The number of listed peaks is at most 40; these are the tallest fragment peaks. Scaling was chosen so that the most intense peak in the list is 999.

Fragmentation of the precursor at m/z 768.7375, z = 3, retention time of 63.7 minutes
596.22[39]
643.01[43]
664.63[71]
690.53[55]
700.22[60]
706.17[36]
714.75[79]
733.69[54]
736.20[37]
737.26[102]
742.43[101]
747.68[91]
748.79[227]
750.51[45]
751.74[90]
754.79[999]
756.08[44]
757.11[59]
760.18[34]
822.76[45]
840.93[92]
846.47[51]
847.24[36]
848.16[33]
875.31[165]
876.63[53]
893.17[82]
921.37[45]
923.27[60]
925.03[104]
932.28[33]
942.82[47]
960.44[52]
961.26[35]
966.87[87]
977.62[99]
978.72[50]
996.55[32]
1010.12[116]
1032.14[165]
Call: [Carbamidomethyl]-IEAQNRPFDAKTSVFVAEPK
Reliability: unlikely
Assignments: 977.62 is y9, 966.87 is b17^2+, 664.63 is b11^2+, 690.53 is y6, 876.63 is y8, 978.72 is y9 isotope, 996.55 is b8-NH3

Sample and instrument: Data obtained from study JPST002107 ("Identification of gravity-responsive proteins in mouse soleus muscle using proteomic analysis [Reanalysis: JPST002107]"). The sample analysed here came from Mus musculus. The enzyme used for digestion was trypsin. MS2 spectra: CID, acquired on LTQ Orbitrap Elite. Expect fragment mass errors of up to 0.5 m/z.